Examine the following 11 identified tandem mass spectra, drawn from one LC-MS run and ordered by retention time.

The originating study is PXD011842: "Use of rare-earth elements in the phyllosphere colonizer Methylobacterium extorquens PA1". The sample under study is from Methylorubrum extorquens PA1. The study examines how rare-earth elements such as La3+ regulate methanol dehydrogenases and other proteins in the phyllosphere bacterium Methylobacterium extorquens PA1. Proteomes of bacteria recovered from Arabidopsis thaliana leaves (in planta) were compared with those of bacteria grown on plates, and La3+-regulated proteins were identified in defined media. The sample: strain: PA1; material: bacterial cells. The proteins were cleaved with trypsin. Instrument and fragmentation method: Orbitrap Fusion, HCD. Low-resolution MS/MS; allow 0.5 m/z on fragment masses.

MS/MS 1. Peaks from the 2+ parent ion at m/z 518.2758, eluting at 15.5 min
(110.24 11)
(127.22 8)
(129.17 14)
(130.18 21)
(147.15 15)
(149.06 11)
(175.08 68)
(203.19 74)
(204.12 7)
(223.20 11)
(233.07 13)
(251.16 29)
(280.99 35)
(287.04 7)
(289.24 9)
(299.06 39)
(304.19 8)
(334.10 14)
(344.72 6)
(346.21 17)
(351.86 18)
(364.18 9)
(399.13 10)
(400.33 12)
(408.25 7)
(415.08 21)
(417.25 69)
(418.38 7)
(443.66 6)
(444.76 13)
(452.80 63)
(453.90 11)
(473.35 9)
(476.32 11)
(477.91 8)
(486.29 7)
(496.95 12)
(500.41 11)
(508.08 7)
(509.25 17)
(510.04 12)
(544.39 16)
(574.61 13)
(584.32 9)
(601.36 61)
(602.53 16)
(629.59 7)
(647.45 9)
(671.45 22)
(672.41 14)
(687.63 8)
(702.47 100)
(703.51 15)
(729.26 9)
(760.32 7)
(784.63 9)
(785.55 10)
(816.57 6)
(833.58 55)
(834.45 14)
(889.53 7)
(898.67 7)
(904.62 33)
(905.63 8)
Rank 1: MAMTGQIRK (prob. 99%)
PTMs: none | Matched intensity: 59%
Matched peaks: y1-H2O (129.17), y1-NH3 (130.18), y1 (147.15), a2 (175.08), b2 (203.19), b3 (334.10), y6++ (351.86), y7-H2O++ (408.25), y7++ or b4-H2O (417.25), y8++ (452.80), parent-H2O++ (509.25), y4 (544.39), y5 (601.36), y5 isotope (602.53), y6 (702.47), y6 isotope (703.51), y7-NH3 (816.57), y7 (833.58), y7 isotope (834.45), b8 (889.53), y8 (904.62), y8 isotope (905.63)

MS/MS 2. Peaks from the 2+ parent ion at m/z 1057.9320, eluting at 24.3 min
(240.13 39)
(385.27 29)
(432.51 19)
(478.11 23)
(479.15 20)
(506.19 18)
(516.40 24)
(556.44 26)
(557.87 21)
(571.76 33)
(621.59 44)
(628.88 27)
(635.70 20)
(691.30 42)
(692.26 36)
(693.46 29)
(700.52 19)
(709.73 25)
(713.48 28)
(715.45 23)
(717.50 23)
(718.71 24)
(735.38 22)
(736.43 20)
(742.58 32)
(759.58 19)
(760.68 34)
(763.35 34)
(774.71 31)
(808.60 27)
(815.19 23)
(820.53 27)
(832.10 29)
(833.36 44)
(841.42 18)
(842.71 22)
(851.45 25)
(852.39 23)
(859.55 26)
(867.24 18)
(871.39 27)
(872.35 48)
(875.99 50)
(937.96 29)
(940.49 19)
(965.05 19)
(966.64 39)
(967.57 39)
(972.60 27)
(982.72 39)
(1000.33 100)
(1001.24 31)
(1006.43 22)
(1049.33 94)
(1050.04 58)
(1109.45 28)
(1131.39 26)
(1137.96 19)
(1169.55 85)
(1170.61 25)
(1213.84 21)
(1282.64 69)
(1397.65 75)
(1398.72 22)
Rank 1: DAC(cam)ENKDIYGEEGQGNC(cam)R (prob. 99%)
PTMs: carbamidomethylation on C3 and carbamidomethylation on C17 | Matched intensity: 34%
Matched peaks: y4 (506.19), y6 (691.30), y13++ (763.35), y7 or y14++ (820.53), b7 (833.36), y16++ (965.05), y17++ (1000.33), y9 (1006.43), parent-H2O++ (1049.33), b9 (1109.45), y10 (1169.55), y10 isotope (1170.61), y11 (1282.64), y12 (1397.65), y12 isotope (1398.72)

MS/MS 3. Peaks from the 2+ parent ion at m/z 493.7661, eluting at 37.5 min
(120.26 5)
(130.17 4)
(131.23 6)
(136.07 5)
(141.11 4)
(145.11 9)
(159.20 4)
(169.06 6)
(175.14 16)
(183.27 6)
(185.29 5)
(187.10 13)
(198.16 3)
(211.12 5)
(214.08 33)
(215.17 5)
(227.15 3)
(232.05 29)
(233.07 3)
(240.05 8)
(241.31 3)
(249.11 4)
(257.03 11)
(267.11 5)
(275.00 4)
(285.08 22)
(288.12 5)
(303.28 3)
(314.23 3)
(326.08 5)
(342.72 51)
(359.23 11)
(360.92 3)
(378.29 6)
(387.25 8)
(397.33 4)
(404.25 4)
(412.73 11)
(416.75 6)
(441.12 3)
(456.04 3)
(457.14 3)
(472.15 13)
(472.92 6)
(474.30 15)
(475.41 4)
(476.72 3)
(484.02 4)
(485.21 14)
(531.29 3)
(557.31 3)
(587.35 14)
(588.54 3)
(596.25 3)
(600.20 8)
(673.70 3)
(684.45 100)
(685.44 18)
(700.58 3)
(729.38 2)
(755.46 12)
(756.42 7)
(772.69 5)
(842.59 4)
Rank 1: SGSAPLDAIR (prob. 99%)
PTMs: none | Matched intensity: 62%
Matched peaks: b2 (145.11), y1 (175.14), b3-H2O (214.08), b3 (232.05), b4-H2O (285.08), b4 (303.28), y6++ (342.72), y3 (359.23), y7++ (378.29), y8-H2O++ (412.73), y4 (474.30), y4 isotope (475.41), y5 (587.35), y5 isotope (588.54), y6 (684.45), y6 isotope (685.44), y7 (755.46), y7 isotope (756.42), y8 (842.59)

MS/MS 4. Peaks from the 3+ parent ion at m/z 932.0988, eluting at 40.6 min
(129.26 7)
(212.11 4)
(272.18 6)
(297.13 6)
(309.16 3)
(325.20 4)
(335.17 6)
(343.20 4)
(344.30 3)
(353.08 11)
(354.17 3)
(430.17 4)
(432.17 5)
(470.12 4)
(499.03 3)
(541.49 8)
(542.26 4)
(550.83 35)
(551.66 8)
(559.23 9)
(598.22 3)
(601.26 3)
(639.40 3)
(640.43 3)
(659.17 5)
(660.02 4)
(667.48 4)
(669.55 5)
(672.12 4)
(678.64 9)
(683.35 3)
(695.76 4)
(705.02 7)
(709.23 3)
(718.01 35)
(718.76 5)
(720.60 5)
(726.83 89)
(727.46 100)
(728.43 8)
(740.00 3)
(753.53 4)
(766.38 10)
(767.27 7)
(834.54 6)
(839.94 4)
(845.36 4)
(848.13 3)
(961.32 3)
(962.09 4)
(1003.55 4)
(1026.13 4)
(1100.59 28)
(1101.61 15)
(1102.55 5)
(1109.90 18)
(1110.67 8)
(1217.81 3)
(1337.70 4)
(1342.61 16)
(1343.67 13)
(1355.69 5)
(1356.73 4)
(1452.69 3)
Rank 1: MTQSEPAKPGDEAPPGTPGTGENLC(cam)PR (prob. 90%)
PTMs: carbamidomethylation on C25 | Matched intensity: 52%
Matched peaks: y2 (272.18), b3-H2O (343.20), b4-H2O (430.17), y3 (432.17), y10++ (550.83), b5-H2O (559.23), y11++ (601.26), y13++ (678.64), y14-H2O++ (718.01), b14++ (720.60), y14++ (726.83), y7 (845.36), b17++ (848.13), y9 (1003.55), y10 (1100.59), y10 isotope (1101.61), y22++ (1109.90), y24++ (1217.81), b13 (1342.61), b13 isotope (1343.67), y13 (1355.69), y13 isotope (1356.73), y14 (1452.69)

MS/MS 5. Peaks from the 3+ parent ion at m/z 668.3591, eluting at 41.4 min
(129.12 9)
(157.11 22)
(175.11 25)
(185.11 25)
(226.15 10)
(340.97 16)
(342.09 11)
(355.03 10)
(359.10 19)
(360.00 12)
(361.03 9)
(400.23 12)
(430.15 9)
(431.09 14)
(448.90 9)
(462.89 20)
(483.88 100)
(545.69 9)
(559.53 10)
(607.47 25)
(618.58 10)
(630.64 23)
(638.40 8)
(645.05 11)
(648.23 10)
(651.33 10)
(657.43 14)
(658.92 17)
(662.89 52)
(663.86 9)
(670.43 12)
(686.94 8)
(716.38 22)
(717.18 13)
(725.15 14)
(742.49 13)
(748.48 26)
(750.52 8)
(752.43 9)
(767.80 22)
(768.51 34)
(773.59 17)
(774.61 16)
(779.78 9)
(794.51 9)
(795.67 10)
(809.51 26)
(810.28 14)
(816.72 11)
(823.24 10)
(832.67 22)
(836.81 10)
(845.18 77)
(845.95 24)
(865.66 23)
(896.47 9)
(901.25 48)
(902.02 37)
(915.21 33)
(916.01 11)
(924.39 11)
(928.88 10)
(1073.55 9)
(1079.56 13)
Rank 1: ALIAADGRRPVFSC(cam)ASGVR (prob. 90%)
PTMs: carbamidomethylation on C14 | Matched intensity: 34%
Matched peaks: a2 or y1-H2O (157.11), y1 (175.11), b2 (185.11), y4-H2O (400.23), b9++ (462.89), y13+++ (483.88), y11++ (618.58), y13++ (725.15), b8 (768.51), b16++ (836.81), b17++ (865.66), y17-H2O++ (901.25), b18++ (915.21), b9 (924.39), y10 (1079.56)

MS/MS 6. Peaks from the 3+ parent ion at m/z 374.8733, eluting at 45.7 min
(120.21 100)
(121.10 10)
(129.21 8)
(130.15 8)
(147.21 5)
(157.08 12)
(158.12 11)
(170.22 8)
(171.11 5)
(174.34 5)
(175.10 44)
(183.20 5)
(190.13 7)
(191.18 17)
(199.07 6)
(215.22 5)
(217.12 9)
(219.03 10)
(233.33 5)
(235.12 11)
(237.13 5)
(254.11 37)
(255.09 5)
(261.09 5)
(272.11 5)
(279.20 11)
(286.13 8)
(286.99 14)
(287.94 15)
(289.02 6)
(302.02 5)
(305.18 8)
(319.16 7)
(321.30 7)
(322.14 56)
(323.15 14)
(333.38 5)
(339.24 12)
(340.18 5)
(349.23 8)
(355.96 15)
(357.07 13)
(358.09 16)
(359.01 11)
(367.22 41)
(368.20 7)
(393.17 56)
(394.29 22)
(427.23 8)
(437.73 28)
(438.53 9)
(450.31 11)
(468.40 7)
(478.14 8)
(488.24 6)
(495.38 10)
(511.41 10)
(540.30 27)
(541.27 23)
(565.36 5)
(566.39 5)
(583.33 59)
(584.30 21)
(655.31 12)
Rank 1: RPITDFAFR (prob. 99%)
PTMs: none | Matched intensity: 56%
Matched peaks: F immonium (120.21), y1-H2O (157.08), y1 (175.10), b4++ (235.12), b2-NH3 (237.13), b2 (254.11), y2-NH3 (305.18), y2 (322.14), a3 (339.24), b3-H2O (349.23), b3 (367.22), b3 isotope (368.20), y3 (393.17), b4-H2O (450.31), b4 (468.40), y4 (540.30), b5 (583.33), b5 isotope (584.30), y5 (655.31)

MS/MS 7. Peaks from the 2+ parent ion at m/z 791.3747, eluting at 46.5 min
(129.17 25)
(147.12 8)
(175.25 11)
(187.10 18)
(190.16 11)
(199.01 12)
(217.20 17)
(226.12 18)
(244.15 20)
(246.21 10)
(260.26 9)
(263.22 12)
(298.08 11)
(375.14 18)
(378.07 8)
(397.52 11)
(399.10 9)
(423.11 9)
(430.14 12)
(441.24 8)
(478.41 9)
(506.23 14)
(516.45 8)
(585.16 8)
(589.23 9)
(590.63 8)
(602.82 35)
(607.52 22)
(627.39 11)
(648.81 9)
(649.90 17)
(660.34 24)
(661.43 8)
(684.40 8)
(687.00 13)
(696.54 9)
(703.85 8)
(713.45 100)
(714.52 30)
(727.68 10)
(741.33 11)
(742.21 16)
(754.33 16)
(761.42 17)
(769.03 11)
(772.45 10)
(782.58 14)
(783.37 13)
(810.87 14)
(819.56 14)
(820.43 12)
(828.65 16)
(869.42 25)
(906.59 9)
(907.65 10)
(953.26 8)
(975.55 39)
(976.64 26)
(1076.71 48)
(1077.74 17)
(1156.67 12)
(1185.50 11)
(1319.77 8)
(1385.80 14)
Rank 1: MMDKTFDPAAVEAR (prob. 99%)
PTMs: none | Matched intensity: 48%
Matched peaks: y1 (175.25), y2 (246.21), b2 (263.22), y3 (375.14), b3 (378.07), a4 (478.41), b4 (506.23), b5-H2O (589.23), y11++ (602.82), b5 (607.52), y7 (713.45), y7 isotope (714.52), b6 (754.33), parent-H2O++ (782.58), y8 (828.65), b7 (869.42), y9 (975.55), y9 isotope (976.64), y10 (1076.71), y10 isotope (1077.74), y12 (1319.77)

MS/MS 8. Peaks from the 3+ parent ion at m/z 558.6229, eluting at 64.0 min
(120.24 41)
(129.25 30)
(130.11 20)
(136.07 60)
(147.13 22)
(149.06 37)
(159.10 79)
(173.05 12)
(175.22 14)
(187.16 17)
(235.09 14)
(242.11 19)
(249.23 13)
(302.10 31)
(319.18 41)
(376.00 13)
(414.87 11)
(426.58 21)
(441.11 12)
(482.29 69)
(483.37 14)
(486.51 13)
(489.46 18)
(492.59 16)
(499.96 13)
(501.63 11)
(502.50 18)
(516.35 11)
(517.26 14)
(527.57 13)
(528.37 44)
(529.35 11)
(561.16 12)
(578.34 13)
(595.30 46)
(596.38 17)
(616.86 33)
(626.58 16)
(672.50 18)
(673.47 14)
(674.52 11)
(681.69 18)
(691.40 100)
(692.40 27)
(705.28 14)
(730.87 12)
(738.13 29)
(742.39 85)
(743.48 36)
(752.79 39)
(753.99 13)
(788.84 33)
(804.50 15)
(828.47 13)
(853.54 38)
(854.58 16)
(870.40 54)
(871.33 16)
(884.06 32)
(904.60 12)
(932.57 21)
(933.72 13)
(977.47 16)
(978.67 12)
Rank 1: KQAEAYLQFLYGDK (prob. 99%)
PTMs: none | Matched intensity: 49%
Matched peaks: F immonium (120.24), b2++ (129.25), Y immonium (136.07), y1 (147.13), y3 (319.18), y4 (482.29), y4 isotope (483.37), y8++ (492.59), b5 (528.37), b5 isotope (529.35), y5-NH3 (578.34), y5 (595.30), y5 isotope (596.38), b6 (691.40), b6 isotope (692.40), y6 (742.39), y6 isotope (743.48), b7 (804.50), y7 (870.40), y7 isotope (871.33), b8 (932.57), b8 isotope (933.72)

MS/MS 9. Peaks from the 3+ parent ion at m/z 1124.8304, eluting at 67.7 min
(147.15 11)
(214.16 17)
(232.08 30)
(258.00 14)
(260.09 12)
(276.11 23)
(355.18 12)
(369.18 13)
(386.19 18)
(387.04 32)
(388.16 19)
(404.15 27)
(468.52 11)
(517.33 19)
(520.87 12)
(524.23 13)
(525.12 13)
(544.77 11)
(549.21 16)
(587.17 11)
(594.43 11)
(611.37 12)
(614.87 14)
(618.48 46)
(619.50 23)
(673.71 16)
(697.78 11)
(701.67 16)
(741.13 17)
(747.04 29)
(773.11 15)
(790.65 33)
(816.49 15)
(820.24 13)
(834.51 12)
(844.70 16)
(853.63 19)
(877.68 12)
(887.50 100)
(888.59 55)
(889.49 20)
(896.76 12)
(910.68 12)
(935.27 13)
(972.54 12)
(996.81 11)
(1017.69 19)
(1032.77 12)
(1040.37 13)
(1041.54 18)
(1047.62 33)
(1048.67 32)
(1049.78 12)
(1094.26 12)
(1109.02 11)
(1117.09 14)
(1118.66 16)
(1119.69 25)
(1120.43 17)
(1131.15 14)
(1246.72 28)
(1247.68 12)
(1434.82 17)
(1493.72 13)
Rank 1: VAAGPTNFMQSEC(cam)VSC(cam)GAC(cam)VQAC(cam)PTATLQEK (prob. 90%)
PTMs: carbamidomethylation on C13, carbamidomethylation on C16, carbamidomethylation on C19 and carbamidomethylation on C23 | Matched intensity: 43%
Matched peaks: y1 (147.15), a3 (214.16), y2 (276.11), y3-H2O (386.19), y3 (404.15), y4 (517.33), b7-NH3 (594.43), b7 (611.37), y5 (618.48), y5 isotope (619.50), y12++ (673.71), y7 or b15++ (790.65), y8 (887.50), y8 isotope (888.59), b10 (1017.69), y9 (1047.62), y10 (1118.66), y11 (1246.72), y11 isotope (1247.68)

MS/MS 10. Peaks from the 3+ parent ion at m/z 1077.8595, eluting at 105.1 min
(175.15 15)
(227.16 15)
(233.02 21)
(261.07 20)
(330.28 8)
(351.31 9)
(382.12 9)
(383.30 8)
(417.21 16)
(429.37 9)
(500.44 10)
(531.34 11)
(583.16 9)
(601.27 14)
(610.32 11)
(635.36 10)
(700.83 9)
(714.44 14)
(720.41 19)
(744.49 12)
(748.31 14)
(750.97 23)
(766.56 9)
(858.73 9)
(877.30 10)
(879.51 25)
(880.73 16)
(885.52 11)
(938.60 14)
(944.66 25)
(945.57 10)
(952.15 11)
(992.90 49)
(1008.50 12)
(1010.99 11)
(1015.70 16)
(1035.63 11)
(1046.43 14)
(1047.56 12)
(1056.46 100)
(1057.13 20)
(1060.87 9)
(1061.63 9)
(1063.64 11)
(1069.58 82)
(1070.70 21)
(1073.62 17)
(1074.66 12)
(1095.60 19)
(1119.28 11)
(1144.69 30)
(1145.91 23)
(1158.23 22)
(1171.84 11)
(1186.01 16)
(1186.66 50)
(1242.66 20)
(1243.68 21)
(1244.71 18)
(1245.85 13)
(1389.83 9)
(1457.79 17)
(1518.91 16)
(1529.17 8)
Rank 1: LFADDGEIGPVATDSLIQFFSEPHNDAAVR (prob. 90%)
PTMs: none | Matched intensity: 19%
Matched peaks: y1 (175.15), b2 (261.07), b4-H2O (429.37), y5 (531.34), b6-H2O (601.27), a7 (720.41), b7 (748.31), y8 (879.51), y9 (1008.50), y10 (1095.60), y22++ (1186.01), y11 (1242.66), y12 (1389.83), b29++ (1529.17)

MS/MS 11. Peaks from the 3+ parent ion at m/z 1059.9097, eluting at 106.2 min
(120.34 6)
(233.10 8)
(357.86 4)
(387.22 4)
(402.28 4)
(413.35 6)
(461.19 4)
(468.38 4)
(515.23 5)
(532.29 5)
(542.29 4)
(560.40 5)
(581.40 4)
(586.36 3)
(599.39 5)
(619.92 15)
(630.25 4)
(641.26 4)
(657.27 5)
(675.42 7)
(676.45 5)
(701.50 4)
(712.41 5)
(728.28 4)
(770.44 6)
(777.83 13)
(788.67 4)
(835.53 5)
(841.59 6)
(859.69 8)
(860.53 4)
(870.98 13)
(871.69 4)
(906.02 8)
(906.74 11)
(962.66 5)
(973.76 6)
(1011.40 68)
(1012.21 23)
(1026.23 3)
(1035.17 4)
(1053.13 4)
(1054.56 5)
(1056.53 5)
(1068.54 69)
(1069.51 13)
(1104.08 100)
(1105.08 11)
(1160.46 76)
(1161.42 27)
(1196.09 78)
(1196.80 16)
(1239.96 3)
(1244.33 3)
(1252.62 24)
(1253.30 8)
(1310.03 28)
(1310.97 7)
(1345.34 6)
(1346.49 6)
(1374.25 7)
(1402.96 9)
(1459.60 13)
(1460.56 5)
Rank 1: LFGGGGADLALANPIAADLSDMRPSLVPGLLR (prob. 90%)
PTMs: none | Matched intensity: 65%
Matched peaks: a2 (233.10), a7 (532.29), b7-H2O (542.29), b7 (560.40), y11++ (619.92), b8-H2O (657.27), b8 (675.42), b9-H2O (770.44), y14++ (777.83), y17++ (906.02), y18++ (962.66), y19++ (1011.40), y20++ (1068.54), y21++ (1104.08), y22++ (1160.46), y23++ (1196.09), y24++ (1252.62), y25++ (1310.03), y26++ (1345.34), y30++ (1459.60)